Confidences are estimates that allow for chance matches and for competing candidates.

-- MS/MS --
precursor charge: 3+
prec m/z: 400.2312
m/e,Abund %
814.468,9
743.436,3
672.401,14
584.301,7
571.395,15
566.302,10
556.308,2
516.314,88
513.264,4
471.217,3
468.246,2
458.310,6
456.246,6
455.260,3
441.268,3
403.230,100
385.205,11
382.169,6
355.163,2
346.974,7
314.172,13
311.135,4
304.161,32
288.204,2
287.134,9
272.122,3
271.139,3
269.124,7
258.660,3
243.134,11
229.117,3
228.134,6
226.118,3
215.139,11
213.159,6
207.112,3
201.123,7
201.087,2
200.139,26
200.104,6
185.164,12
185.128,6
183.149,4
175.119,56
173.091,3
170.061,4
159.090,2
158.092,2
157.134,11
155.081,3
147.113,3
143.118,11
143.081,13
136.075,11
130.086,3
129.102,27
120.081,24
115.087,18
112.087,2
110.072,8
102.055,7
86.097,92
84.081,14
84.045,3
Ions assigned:
mz,ion
175.12,y1
304.16,y2
403.23,y3
516.31,y4
258.66,y4++
672.40,y6
743.44,y7
814.47,y8
143.08,b2
385.21,b4
456.25,b5
584.30,b7
158.09,y1-NH3
287.13,y2-NH3
115.09,a2
556.31,a7
157.13,AL-CO internal
173.09,EA-CO internal
185.13,AL internal
185.16,VI-CO internal
200.10,AAG internal
201.09,EA internal
201.12,VE-CO internal
213.16,VI internal
215.14,LE-CO internal
228.13,AGV internal
229.12,VE internal
243.13,LE internal
272.12,EAA internal
314.17,ALE internal
441.27,VIVE internal
84.05,imm(E-H2O)
86.10,imm(L/I)
102.06,imm(E)
112.09,imm(R-NH3)
Possible peptides:
* AALEAAGVIVER [99%]
Error: +0.0 ppm | Bonds covered: 9 of 11 | Protein's organism: Verticillium dahliae | Cleavage: one end was not made by the enzyme

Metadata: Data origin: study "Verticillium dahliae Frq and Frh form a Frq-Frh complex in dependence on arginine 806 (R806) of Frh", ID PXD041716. The sample was sourced from Verticillium dahliae JR2. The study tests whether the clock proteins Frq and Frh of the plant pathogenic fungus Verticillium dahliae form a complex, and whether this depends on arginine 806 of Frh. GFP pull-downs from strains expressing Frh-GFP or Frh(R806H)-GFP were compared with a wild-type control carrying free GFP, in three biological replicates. The sample: strain: JR2; material: mycelium; medium: simulated xylem medium; time: 2 days; extract: GFP pull-down eluate. Proteins were subjected to digestion with trypsin. Source instrument: Q Exactive HF. Processing: isotope clusters collapsed and converted to charge 1; other peaks left as measured.